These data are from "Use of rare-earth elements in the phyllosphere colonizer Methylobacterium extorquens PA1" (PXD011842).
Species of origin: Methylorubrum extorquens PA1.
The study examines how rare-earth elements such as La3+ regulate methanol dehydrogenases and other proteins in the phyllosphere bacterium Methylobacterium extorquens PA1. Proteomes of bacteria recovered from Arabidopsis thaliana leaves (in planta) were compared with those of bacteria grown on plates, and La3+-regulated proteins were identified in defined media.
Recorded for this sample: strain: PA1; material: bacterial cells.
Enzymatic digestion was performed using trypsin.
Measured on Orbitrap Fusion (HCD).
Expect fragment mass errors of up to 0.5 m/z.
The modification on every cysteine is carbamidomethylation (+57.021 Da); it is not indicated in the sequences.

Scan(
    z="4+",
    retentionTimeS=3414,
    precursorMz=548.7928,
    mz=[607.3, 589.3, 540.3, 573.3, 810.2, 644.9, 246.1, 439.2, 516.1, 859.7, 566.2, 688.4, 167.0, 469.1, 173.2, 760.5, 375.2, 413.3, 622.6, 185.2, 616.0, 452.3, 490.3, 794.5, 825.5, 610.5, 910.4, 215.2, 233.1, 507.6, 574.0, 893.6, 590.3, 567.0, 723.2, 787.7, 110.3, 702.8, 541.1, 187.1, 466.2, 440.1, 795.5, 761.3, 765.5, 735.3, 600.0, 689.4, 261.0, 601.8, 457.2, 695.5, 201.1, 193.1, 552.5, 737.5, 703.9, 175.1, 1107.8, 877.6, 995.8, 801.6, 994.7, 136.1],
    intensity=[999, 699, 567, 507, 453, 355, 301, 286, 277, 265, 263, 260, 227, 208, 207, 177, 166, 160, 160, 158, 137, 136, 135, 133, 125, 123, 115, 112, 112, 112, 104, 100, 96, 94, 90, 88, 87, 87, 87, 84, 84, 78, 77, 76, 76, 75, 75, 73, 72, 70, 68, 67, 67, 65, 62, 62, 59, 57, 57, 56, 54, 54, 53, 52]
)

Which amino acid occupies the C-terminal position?
Arginine (R).

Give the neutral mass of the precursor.
The expression (m/z − 1.00728) × 4 evaluates to 2191.142 Da.

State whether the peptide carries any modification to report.
No.

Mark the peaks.
175.1: y1
246.1: y2
375.2: y3
490.3: y4
589.3: y5
688.4: y6
825.5: y7
413.3: y7(2+)
702.8: y12(2+)
469.1: y12(3+)
507.6: y13(3+)
810.2: y14(2+)
540.3: y14(3+)
859.7: y15(2+)
573.3: y15(3+)
910.4: y16(2+)
607.3: y16(3+)
644.9: y17(3+)
261.0: b2
616.0: y11-H2O(2+)
457.2: b4-H2O
233.1: a2
760.5: y13(2+) or a7
110.3: imm(H)
590.3: y5 iso1
689.4: y6 iso1

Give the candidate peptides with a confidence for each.
EMLTVVDRPVVQHVVDEAR
How sure: near certain, 99%

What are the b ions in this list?
b2.

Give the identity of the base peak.
For m/z 607.3, the assignment is y16(3+): the last 16 residues (TVVDRPVVQHVVDEAR), charge 3+.

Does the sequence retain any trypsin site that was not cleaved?
There are none.